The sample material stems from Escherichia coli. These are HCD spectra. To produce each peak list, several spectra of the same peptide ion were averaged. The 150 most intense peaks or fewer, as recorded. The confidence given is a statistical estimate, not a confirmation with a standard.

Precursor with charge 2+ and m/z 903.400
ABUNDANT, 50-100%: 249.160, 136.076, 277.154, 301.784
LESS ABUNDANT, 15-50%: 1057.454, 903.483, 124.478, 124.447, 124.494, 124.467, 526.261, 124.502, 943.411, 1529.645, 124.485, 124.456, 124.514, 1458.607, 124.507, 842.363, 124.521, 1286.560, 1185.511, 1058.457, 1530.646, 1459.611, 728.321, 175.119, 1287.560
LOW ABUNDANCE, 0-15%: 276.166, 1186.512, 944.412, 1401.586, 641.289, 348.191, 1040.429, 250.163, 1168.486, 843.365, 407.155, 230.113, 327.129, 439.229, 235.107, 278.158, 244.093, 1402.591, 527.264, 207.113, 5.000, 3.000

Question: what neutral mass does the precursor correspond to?
1804.785 Da, from (m/z − 1.00728) × 2.

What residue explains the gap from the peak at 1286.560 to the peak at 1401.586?
The step is 115.026; aspartate (D) has residue mass 115.027 and matches it.

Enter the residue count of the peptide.
Residues: 16.

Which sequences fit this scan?
1. LYAGDTQNTNSDSYTR: confident, 99%

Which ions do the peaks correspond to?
{"136.076": "imm(Y)", "175.119": "y1", "207.113": "int YA-CO", "230.113": "int TQ", "235.107": "int YA", "244.093": "int AGD", "249.160": "a2", "250.163": "a2 M+1", "276.166": "y2", "277.154": "b2", "278.158": "b2 M+1", "348.191": "b3", "407.155": "int YAGD", "439.229": "y3", "526.261": "y4", "527.264": "y4 M+1", "641.289": "y5", "728.321": "y6", "842.363": "y7", "843.365": "y7 M+1", "943.411": "y8", "944.412": "y8 M+1", "1040.429": "y9-NH3", "1057.454": "y9", "1058.457": "y9 M+1", "1168.486": "y10-NH3", "1185.511": "y10", "1186.512": "y10 M+1", "1286.560": "y11", "1287.560": "y11 M+1", "1401.586": "y12", "1402.591": "y12 M+1", "1458.607": "y13", "1459.611": "y13 M+1", "1529.645": "y14", "1530.646": "y14 M+1"}

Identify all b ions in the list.
b2 and b3.